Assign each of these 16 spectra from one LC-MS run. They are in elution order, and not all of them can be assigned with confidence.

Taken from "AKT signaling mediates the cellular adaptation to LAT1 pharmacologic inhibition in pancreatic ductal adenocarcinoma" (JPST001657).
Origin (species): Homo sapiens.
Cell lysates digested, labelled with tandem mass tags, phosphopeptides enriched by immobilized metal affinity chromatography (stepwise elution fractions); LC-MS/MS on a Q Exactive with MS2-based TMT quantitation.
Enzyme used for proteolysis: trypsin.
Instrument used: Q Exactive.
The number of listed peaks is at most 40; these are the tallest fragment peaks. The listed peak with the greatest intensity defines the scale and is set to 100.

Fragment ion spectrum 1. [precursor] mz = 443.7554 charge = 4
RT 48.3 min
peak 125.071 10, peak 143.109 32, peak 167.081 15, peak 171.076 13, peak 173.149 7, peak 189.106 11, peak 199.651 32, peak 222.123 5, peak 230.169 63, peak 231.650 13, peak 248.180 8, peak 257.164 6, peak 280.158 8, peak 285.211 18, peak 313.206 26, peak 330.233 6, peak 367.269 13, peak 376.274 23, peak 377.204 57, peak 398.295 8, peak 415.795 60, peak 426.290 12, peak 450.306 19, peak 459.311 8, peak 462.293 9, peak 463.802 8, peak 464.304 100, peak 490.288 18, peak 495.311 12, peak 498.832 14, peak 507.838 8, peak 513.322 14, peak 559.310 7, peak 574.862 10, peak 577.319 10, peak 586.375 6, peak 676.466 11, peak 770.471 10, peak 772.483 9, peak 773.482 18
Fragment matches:
ion	m/z
cleaved tag	230.169
y2++	367.269
y1	376.274
b1	377.204
y3++	415.795
b2-CH4SO	426.290
y4-H3PO4++	450.306
a2	462.293
b2	490.288
y5-H3PO4++	498.832
b3-CH4SO	513.322
b3-H2O	559.310
b3	577.319
Candidates, best first: {"[TMT6plex]-M[Oxidation]ISTPS[Phospho]PK[TMT6plex]K[TMT6plex]": 0.55, "[TMT6plex]-M[Oxidation]IST[Phospho]PSPK[TMT6plex]K[TMT6plex]": 0.35, "[TMT6plex]-M[Oxidation]IS[Phospho]TPSPK[TMT6plex]K[TMT6plex]": 0.05}

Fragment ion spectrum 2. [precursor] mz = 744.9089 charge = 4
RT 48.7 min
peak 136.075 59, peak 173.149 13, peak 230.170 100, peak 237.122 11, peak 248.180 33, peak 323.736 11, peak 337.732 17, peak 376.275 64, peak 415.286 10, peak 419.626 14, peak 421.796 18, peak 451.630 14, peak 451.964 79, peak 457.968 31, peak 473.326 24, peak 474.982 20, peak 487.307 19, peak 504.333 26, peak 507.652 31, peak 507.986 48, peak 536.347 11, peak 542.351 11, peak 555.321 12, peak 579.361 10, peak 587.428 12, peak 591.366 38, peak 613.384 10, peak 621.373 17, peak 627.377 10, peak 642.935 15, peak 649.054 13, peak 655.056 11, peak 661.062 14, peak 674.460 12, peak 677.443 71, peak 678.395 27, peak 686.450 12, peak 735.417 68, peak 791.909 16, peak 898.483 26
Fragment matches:
ion	m/z
imm(Y)	136.075
cleaved tag	230.170
b2++	337.732
y1	376.275
int GK[TMT6plex]	415.286
y2-NH3	487.307
y2	504.333
b1	587.428
y3	591.366
b6++	642.935
b2	674.460
b7-H3PO4++	677.443
y4	678.395
y5	735.417
y6	898.483
Candidates, best first: {"[TMT6plex]-K[TMT6plex]SPVGK[TMT6plex]S[Phospho]PPSTGSTYGSSQK[TMT6plex]": 0.55, "[TMT6plex]-K[TMT6plex]SPVGK[TMT6plex]SPPS[Phospho]TGSTYGSSQK[TMT6plex]": 0.15, "[TMT6plex]-K[TMT6plex]SPVGK[TMT6plex]SPPSTGS[Phospho]TYGSSQK[TMT6plex]": 0.10, "[TMT6plex]-K[TMT6plex]SPVGK[TMT6plex]SPPST[Phospho]GSTYGSSQK[TMT6plex]": 0.10}

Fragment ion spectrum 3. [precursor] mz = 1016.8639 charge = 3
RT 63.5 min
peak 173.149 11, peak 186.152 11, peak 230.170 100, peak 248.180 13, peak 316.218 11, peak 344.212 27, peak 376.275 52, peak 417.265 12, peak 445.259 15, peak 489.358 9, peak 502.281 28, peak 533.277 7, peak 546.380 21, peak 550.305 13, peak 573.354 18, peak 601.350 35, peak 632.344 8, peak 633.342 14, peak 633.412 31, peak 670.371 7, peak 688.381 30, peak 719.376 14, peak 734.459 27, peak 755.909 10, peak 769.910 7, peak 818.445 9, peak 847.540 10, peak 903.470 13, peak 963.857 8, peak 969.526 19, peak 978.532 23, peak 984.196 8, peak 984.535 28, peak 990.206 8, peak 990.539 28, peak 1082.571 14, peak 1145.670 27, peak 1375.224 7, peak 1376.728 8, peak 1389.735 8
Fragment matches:
ion	m/z
cleaved tag	230.170
a1	316.218
b1	344.212
y1	376.275
a2	417.265
b2	445.259
y2	489.358
b3	502.281
y3	546.380
b9++	550.305
a4	573.354
b4	601.350
b11-H2O++	633.342
y4	633.412
b5-H2O	670.371
b5	688.381
y5	734.459
b14++	769.910
y6	847.540
b17-H3PO4++	903.470
parent-H3PO4+++	984.196
parent-H3PO4+++ 13C	984.535
b9-NH3	1082.571
y9	1145.670
Candidates, best first: {"[TMT6plex]-NTGVSPASRPSPGTPTS[Phospho]PSNLTSGLK[TMT6plex]": 0.85, "[TMT6plex]-NTGVSPASRPSPGTPT[Phospho]SPSNLTSGLK[TMT6plex]": 0.05, "[TMT6plex]-NTGVSPASRPS[Phospho]PGTPTSPSNLTSGLK[TMT6plex]": 0.05}
Theoretical neutral mass: 3047.5694 Da
Order not shown by the fragments: P6-R9, P10-T14, P15-S17, P18-N20

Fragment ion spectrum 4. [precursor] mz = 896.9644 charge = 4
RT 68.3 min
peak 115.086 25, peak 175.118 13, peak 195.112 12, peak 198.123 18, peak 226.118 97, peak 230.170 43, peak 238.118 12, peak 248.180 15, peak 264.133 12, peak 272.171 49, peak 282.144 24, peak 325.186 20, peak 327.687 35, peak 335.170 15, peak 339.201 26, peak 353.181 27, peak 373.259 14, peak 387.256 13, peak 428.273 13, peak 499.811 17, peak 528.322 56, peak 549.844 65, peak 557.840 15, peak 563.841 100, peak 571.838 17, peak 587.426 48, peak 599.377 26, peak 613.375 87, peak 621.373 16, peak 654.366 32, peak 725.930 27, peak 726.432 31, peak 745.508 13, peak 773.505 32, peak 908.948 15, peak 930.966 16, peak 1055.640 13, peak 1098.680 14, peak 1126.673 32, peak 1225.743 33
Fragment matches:
ion	m/z
y1	175.118
int PP	195.112
int PQ-CO	198.123
int PQ	226.118
cleaved tag	230.170
int PPS-H2O	264.133
y2	272.171
int PPS	282.144
int VPQ	325.186
y5++	327.687
int PQL	339.201
int PPSA	353.181
b2++	387.256
y3	428.273
b4++	499.811
b5++	528.322
b6++	563.841
b1	587.426
b7++	613.375
y5	654.366
b9++	725.930
b9++ 13C	726.432
a2	745.508
b2	773.505
b5	1055.640
a6	1098.680
b6	1126.673
b7	1225.743
Candidates, best first: {"[TMT6plex]-K[TMT6plex]WPQGAVPQLPPSAPATSEM[Oxidation]TTT[Phospho]PERPR": 0.45, "[TMT6plex]-K[TMT6plex]WPQGAVPQLPPSAPATS[Phospho]EM[Oxidation]TTTPERPR": 0.10, "[TMT6plex]-K[TMT6plex]WPQGAVPQLPPSAPATSEM[Oxidation]TT[Phospho]TPERPR": 0.10, "[TMT6plex]-K[TMT6plex]WPQGAVPQLPPSAPATSEM[Oxidation]T[Phospho]TTPERPR": 0.10}

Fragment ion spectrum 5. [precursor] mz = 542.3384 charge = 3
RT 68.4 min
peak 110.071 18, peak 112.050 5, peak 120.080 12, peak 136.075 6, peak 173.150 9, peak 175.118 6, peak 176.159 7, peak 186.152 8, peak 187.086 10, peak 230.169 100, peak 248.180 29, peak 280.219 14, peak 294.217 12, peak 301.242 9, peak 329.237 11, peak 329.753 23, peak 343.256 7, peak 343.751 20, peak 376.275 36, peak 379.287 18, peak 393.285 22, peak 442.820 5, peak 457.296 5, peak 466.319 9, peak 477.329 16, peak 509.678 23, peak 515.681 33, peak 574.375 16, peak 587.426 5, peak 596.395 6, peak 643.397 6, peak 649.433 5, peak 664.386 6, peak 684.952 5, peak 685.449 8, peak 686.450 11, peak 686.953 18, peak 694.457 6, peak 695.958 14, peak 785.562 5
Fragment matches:
ion	m/z
cleaved tag	230.169
b1++	294.217
b2++	343.751
y1	376.275
b3++	393.285
b4++	442.820
parent-H3PO4+++	509.678
y3	574.375
b1	587.426
y4-H3PO4	643.397
b3	785.562
Candidates, best first: {"[TMT6plex]-K[TMT6plex]VVVS[Phospho]PTK[TMT6plex]": 0.99}
Theoretical neutral mass: 1623.9933 Da
Order not shown by the fragments: P6-T7

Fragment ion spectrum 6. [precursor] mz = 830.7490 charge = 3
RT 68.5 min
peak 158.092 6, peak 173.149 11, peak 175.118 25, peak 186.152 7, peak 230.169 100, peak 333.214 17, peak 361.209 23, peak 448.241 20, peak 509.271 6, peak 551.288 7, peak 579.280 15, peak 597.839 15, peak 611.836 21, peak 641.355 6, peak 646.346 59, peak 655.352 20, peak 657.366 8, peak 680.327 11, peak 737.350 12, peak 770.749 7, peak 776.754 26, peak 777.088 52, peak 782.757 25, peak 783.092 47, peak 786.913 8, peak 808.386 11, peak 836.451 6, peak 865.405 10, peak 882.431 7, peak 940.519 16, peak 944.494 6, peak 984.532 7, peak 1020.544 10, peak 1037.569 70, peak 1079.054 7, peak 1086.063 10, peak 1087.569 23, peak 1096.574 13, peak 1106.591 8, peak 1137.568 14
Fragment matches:
ion	m/z
y1-NH3	158.092
y1	175.118
cleaved tag	230.169
a1	333.214
b1	361.209
b2	448.241
int PPSVQ	509.271
y10++	551.288
b3	579.280
b8++	611.836
b9-H3PO4++	646.346
y6-CH4SO	657.366
b4	680.327
b5	737.350
b12-H3PO4++	786.913
b6	808.386
b13-H3PO4++	836.451
b7	865.405
y9-CH4SO	940.519
y10-CH4SO	1037.569
Candidates, best first: {"[TMT6plex]-MSMTGAGK[TMT6plex]S[Phospho]PPSVQSLAM[Oxidation]R": 0.80, "[TMT6plex]-MSMTGAGK[TMT6plex]SPPS[Phospho]VQSLAM[Oxidation]R": 0.15}

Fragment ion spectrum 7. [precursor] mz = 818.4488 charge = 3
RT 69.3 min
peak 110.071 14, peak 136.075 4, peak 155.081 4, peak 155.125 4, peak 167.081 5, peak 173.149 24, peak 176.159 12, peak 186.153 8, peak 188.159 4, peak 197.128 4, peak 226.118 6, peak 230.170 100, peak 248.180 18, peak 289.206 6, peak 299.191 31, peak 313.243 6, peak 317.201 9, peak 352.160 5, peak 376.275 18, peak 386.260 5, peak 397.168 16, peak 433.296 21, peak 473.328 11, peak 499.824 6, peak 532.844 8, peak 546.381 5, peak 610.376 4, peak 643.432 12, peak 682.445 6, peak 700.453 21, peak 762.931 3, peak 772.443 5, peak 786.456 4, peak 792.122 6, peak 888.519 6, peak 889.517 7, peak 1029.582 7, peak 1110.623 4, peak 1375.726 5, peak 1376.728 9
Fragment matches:
ion	m/z
cleaved tag	230.170
y1	376.275
b1	397.168
y2	433.296
y3	546.381
y4	643.432
int PQVK[TMT6plex]	682.445
y5	700.453
b11-H3PO4++	762.931
y7	888.519
y12	1375.726
Candidates, best first: {"[TMT6plex]-S[Phospho]PQVK[TMT6plex]PASTMGMGPLGK[TMT6plex]": 0.80, "[TMT6plex]-SPQVK[TMT6plex]PAS[Phospho]TMGMGPLGK[TMT6plex]": 0.10, "[TMT6plex]-SPQVK[TMT6plex]PAST[Phospho]MGMGPLGK[TMT6plex]": 0.05}

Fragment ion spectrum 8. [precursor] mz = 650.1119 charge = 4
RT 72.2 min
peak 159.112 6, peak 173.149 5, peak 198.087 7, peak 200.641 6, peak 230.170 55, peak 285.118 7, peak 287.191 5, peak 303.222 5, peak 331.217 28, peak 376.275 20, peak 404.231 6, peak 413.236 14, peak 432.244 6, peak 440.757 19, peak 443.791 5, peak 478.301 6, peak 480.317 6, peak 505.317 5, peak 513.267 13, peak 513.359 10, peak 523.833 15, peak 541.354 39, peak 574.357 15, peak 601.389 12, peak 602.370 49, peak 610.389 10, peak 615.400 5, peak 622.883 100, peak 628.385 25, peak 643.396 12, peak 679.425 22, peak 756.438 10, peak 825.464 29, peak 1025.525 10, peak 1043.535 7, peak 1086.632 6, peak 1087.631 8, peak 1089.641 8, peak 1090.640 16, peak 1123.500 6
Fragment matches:
ion	m/z
cleaved tag	230.170
a1	303.222
b1	331.217
y1	376.275
y4++	480.317
y2	505.317
a3	513.359
y5++	523.833
b3	541.354
y6++	574.357
y3	602.370
y7++	622.883
b4	628.385
int PTSK[TMT6plex]	643.396
y8++	679.425
b5	756.438
b6-H3PO4	825.464
b8-H3PO4	1043.535
b8-H2O	1123.500
Candidates, best first: {"[TMT6plex]-TPLSQS[Phospho]MSVLPTSK[TMT6plex]PEK[TMT6plex]": 0.98}
Theoretical neutral mass: 2596.4156 Da
Order not shown by the fragments: P2-L3, S6-V9

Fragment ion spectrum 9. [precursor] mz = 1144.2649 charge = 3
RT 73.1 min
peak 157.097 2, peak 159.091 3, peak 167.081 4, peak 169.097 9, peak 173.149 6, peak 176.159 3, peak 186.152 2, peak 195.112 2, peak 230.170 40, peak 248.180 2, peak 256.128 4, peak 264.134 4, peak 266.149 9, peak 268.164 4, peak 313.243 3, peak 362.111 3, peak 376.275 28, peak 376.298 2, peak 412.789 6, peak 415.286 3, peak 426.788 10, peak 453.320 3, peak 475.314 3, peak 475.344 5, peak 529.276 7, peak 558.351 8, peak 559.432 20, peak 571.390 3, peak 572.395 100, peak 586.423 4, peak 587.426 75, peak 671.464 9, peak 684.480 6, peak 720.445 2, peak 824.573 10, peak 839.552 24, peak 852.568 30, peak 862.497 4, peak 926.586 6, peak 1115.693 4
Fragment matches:
ion	m/z
imm(W)	159.091
int PA	169.097
int PP	195.112
cleaved tag	230.170
int SPA	256.128
int PPA	266.149
int PAV	268.164
int PPS[Phospho]	362.111
y1	376.275
b4++	426.788
b5++	475.314
y2	475.344
b7-H3PO4++	558.351
a1	559.432
y3	572.395
b1	587.426
y4	671.464
b2	684.480
b10-H3PO4++	720.445
a4	824.573
y6	839.552
b4	852.568
y7	926.586
b7-H3PO4	1115.693
Candidates, best first: {"[TMT6plex]-K[TMT6plex]PPAPPS[Phospho]PVQSQS[Phospho]PSTNWSPAVPVK[TMT6plex]": 0.50, "[TMT6plex]-K[TMT6plex]PPAPPS[Phospho]PVQSQSPS[Phospho]TNWSPAVPVK[TMT6plex]": 0.20, "[TMT6plex]-K[TMT6plex]PPAPPS[Phospho]PVQSQSPST[Phospho]NWSPAVPVK[TMT6plex]": 0.15, "[TMT6plex]-K[TMT6plex]PPAPPS[Phospho]PVQS[Phospho]QSPSTNWSPAVPVK[TMT6plex]": 0.05}

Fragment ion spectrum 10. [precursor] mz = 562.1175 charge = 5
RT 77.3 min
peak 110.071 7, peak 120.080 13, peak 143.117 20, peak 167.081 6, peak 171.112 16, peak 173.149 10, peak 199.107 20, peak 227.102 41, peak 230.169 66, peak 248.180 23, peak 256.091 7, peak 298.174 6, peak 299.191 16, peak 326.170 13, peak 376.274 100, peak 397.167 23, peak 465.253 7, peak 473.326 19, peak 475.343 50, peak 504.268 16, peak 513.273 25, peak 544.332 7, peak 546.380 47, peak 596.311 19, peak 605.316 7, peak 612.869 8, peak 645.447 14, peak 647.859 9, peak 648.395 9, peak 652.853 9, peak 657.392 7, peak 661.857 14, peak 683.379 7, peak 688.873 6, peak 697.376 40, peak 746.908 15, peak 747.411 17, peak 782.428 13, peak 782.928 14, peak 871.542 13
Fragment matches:
ion	m/z
int AV-CO	143.117
int AV	171.112
int PE-CO	199.107
int PE	227.102
cleaved tag	230.169
int PSL	298.174
int PEV	326.170
y1	376.274
b1	397.167
y2	475.343
b5-H2O++	504.268
b5++	513.273
y3	546.380
b7-H2O++	596.311
b7++	605.316
b8-H3PO4++	612.869
y4	645.447
b8-H2O++	652.853
b8++	661.857
b9++	697.376
b10++	746.908
b10++ 13C	747.411
b11++	782.428
b11++ 13C	782.928
y6	871.542
Candidates, best first: {"[TMT6plex]-S[Phospho]PSSK[TMT6plex]PSLAVAVDSAPEVAVK[TMT6plex]": 0.98}
Theoretical neutral mass: 2805.5498 Da
Order not shown by the fragments: P2-K5, P6-S7, V12-A15, P16-E17

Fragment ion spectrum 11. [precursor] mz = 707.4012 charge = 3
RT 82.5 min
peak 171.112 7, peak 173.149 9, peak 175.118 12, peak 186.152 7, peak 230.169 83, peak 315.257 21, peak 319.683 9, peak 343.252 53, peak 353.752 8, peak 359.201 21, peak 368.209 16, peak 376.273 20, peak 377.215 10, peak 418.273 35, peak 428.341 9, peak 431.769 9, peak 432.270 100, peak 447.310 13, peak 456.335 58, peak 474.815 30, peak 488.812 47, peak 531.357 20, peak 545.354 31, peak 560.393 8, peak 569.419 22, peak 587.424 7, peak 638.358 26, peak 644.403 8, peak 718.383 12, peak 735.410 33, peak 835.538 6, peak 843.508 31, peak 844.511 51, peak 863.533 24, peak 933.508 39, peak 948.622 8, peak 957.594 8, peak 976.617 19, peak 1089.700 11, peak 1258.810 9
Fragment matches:
ion	m/z
y1	175.118
cleaved tag	230.169
y6-H3PO4++	319.683
y3	359.201
y7-H3PO4++	368.209
b3++	432.270
b4++	488.812
b5++	545.354
b1	587.424
y6-H3PO4	638.358
b7++	644.403
y7-H3PO4	735.410
a3	835.538
b3	863.533
y9-H3PO4	933.508
a4	948.622
b4	976.617
b5	1089.700
Candidates, best first: {"[TMT6plex]-K[TMT6plex]FELLPTPPLS[Phospho]PSR": 0.98}
Theoretical neutral mass: 2119.1848 Da
Order not shown by the fragments: F2-E3, P6-T7, P8-S11, P12-S13

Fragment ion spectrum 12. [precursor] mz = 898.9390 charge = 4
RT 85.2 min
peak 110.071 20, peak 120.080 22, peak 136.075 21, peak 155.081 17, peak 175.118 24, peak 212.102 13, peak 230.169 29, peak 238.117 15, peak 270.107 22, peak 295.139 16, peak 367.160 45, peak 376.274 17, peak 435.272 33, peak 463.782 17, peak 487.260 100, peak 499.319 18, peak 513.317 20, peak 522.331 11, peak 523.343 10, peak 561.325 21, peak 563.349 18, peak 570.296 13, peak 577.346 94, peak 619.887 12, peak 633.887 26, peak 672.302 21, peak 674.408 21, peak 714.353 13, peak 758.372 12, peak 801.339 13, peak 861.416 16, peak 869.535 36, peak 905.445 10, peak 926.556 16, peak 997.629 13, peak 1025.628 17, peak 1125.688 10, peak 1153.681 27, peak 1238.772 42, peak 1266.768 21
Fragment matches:
ion	m/z
imm(F)	120.080
imm(Y)	136.075
int PG	155.081
y1	175.118
int PGG	212.102
cleaved tag	230.169
int PGD	270.107
int PPGD	367.160
b6++	435.272
b7++	463.782
y5	487.260
b8++	513.317
y6-H3PO4	570.296
b9++	577.346
b10++	633.887
y8-H3PO4	758.372
b6	869.535
y9-H3PO4	905.445
b7	926.556
a8	997.629
b8	1025.628
a9	1125.688
b9	1153.681
a10	1238.772
b10	1266.768
Candidates, best first: {"[TMT6plex]-RVVLGDGVQLPPGDYSTT[Phospho]PGGTLFSTT[Phospho]PGGTR": 0.35, "[TMT6plex]-RVVLGDGVQLPPGDYS[Phospho]TTPGGTLFSTT[Phospho]PGGTR": 0.15, "[TMT6plex]-RVVLGDGVQLPPGDY[Phospho]STTPGGTLFSTT[Phospho]PGGTR": 0.15, "[TMT6plex]-RVVLGDGVQLPPGDYST[Phospho]TPGGTLFSTT[Phospho]PGGTR": 0.10}

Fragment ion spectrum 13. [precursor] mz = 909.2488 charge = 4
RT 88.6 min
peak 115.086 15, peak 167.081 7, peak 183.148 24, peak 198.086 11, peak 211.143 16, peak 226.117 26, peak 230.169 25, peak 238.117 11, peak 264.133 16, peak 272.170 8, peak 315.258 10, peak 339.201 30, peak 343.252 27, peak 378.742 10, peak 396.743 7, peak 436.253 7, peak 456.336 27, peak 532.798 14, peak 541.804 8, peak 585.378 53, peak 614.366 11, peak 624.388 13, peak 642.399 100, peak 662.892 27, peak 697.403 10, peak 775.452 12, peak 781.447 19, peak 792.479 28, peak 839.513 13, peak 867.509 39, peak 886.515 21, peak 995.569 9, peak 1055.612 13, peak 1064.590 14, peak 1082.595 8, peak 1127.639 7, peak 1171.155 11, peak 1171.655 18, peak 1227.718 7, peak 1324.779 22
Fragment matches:
ion	m/z
int PL-CO	183.148
int PL	211.143
int PQ	226.117
cleaved tag	230.169
y2	272.170
a1	315.258
int PLQ	339.201
b1	343.252
y7++	396.743
int PLQP	436.253
b2	456.336
b3	585.378
y11++	614.366
b4-H2O	624.388
b4	642.399
y12++	662.892
y13-H3PO4++	697.403
y7-NH3	775.452
y15-H3PO4++	781.447
y7	792.479
a6	839.513
b6	867.509
y17-H3PO4++	886.515
b7	995.569
y20-H3PO4++	1055.612
b8-H2O	1064.590
b8	1082.595
y22-H3PO4++	1127.639
y23-H3PO4++	1171.155
y23-H3PO4++ 13C	1171.655
y11	1227.718
y12	1324.779
Candidates, best first: {"[TMT6plex]-ILEGPQQSLSGSPLQPIPAS[Phospho]PPPQIPPGLRPR": 0.99}
Theoretical neutral mass: 3632.9647 Da
Order not shown by the fragments: P5-Q6, L9-S20, P22-I25, P26-R30, P31-R32

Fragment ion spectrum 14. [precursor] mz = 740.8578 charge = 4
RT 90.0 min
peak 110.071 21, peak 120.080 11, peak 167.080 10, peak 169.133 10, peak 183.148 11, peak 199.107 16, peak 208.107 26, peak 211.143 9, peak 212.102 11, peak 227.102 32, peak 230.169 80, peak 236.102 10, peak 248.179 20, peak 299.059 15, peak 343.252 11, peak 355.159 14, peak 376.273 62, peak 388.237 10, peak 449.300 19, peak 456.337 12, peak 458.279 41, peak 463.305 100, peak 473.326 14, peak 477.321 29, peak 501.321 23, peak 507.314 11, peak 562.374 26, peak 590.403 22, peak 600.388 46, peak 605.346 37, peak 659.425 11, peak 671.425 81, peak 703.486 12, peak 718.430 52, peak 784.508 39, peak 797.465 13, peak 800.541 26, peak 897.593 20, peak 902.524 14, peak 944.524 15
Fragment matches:
ion	m/z
imm(H)	110.071
imm(F)	120.080
cleaved tag	230.169
b1	343.252
y1	376.273
b2	458.279
y2	463.305
y3	562.374
b3	605.346
y4	659.425
b4	718.430
b5-H2O	797.465
b6	944.524
Candidates, best first: {"[TMT6plex]-LDFLPEMM[Oxidation]VDHC[Carbamidomethyl]SLNSS[Phospho]PVSK[TMT6plex]": 0.50, "[TMT6plex]-LDFLPEMM[Oxidation]VDHC[Carbamidomethyl]SLNS[Phospho]SPVSK[TMT6plex]": 0.15, "[TMT6plex]-LDFLPEM[Oxidation]MVDHC[Carbamidomethyl]SLNS[Phospho]SPVSK[TMT6plex]": 0.15, "[TMT6plex]-LDFLPEMM[Oxidation]VDHC[Carbamidomethyl]S[Phospho]LNSSPVSK[TMT6plex]": 0.10}

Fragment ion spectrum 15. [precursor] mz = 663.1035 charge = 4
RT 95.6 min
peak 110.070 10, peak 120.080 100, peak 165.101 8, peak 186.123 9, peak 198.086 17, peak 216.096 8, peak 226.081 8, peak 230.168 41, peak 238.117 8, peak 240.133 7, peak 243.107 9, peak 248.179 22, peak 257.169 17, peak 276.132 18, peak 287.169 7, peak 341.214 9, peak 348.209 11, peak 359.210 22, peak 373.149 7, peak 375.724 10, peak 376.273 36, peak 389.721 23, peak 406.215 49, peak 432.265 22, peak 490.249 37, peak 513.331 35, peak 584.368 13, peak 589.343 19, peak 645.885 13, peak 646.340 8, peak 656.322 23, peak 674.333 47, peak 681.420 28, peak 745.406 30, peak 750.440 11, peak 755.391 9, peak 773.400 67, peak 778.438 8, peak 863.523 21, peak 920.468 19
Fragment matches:
ion	m/z
imm(H)	110.070
imm(F)	120.080
int GSA-H2O	198.086
int GSA	216.096
cleaved tag	230.168
int QN	243.107
y2++	257.169
int FQ	276.132
y4++	341.214
b1	359.210
y5-H3PO4++	375.724
y1	376.273
y6-H3PO4++	432.265
b2	490.249
y2	513.331
y3	584.368
y10-H3PO4++	589.343
y11-H3PO4++	645.885
a4	646.340
b4-H2O	656.322
b4	674.333
y4	681.420
a5	745.406
y5-H3PO4	750.440
b5-H2O	755.391
b5	773.400
y6-H3PO4	863.523
b6	920.468
Candidates, best first: {"[TMT6plex]-EMPSVFQNVLGSAVLS[Phospho]PAHK[TMT6plex]": 0.99}
Theoretical neutral mass: 2648.3803 Da
Order not shown by the fragments: P3-S4, Q7-S16

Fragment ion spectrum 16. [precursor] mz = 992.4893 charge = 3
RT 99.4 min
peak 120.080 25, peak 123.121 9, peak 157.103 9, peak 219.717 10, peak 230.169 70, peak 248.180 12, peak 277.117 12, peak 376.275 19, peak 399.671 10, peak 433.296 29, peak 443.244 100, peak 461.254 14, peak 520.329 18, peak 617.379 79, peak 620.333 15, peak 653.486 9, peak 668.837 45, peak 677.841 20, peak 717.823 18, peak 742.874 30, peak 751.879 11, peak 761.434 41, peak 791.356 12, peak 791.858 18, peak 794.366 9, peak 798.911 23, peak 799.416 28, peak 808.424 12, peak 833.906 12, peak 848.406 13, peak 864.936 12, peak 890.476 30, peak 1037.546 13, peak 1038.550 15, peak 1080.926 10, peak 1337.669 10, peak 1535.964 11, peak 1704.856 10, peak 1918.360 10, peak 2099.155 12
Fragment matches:
ion	m/z
imm(F)	120.080
cleaved tag	230.169
int FE	277.117
y1	376.275
y2	433.296
b3-H3PO4	443.244
y3	520.329
y4	617.379
b11-H3PO4++	668.837
b11++	717.823
y6	761.434
b12++	791.356
b12++ 13C	791.858
b5	794.366
b13-H3PO4++	798.911
b13-H3PO4++ 13C	799.416
y7	890.476
y8	1037.546
y8 13C	1038.550
Candidates, best first: {"[TMT6plex]-SGS[Phospho]PRPTEPTDFLMLFEGSPSGK[TMT6plex]": 0.85, "[TMT6plex]-SGSPRPTEPT[Phospho]DFLMLFEGSPSGK[TMT6plex]": 0.05}
Theoretical neutral mass: 2974.4553 Da
Order not shown by the fragments: S1-R5, P6-D11, L13-L15, G18-S19